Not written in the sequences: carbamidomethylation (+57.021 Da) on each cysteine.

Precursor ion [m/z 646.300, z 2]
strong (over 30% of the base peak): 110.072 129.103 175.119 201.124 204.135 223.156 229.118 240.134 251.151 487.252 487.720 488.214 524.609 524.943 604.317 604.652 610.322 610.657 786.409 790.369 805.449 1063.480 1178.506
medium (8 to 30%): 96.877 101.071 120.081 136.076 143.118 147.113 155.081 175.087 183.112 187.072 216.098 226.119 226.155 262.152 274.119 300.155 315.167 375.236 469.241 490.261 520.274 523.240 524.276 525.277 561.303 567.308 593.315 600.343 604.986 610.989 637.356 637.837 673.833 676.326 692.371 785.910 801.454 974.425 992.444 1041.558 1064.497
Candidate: IDAW[+15.9949]NDADLSR [0.90]
PTMs: oxidation on W4
Matched intensity: 32%
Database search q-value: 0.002
Stretches of unproven order: none
Fragment matches:
y8-H2O²⁺ 487.720
y7 790.369
b2 229.118
y1 175.119
y9 1063.480
y10 1178.506
y8-NH3²⁺ 488.214
a2 201.124
y5 561.303
y6 676.326
y8 992.444
y3 375.236
y9-H2O²⁺ 523.240
b3 300.155
y8-H2O 974.425
y2 262.152
y4 490.261

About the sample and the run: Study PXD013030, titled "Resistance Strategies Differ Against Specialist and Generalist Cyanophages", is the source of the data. The protease used was trypsin. Instrument used: Q Exactive. Fragmentation used: HCD.